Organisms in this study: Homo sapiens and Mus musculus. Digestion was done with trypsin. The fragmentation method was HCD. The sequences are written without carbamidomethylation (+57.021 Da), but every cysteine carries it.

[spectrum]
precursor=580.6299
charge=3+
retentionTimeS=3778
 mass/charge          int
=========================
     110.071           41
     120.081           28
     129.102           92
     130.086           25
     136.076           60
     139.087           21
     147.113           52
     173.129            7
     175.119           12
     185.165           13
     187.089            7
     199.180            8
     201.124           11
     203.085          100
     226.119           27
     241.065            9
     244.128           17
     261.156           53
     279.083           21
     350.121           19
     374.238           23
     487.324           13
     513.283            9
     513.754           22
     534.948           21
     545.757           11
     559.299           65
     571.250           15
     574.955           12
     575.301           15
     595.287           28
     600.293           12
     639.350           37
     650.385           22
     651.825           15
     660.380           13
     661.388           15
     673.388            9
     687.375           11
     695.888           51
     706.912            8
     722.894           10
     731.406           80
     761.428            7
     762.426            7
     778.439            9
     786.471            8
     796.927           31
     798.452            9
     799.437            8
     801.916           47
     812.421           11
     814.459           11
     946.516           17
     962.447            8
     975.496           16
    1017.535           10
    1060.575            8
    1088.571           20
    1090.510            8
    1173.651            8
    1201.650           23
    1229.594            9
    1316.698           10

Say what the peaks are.
y1	147.11
y2	261.16
y3	374.24
y4	487.32
y5	650.39
y6	778.44
y10 2+	639.35
y11 2+	695.89
y12 2+	731.41
y13 2+	796.93
b2	279.08
b3	350.12
b8	962.45
b9	1090.51
b9 2+	545.76
y1-H2O	129.10
y1-NH3	130.09
y2-NH3	244.13
y6-NH3	761.43
y11-NH3 2+	687.38
y12-NH3 2+	722.89
parent-CH4SO 3+	559.30
parent-NH3 3+	574.96
int MA	203.09
Imm-Y	136.08

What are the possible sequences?
M(ox)MALDREVQYLLNK (highly likely, 90%) / MM(ox)ALDREVQYLLNK (less likely, 10%)

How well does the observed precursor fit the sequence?
Theory gives m/z 580.6321; the error is then -3.9 ppm.

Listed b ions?
b2, b3, b8 and b9.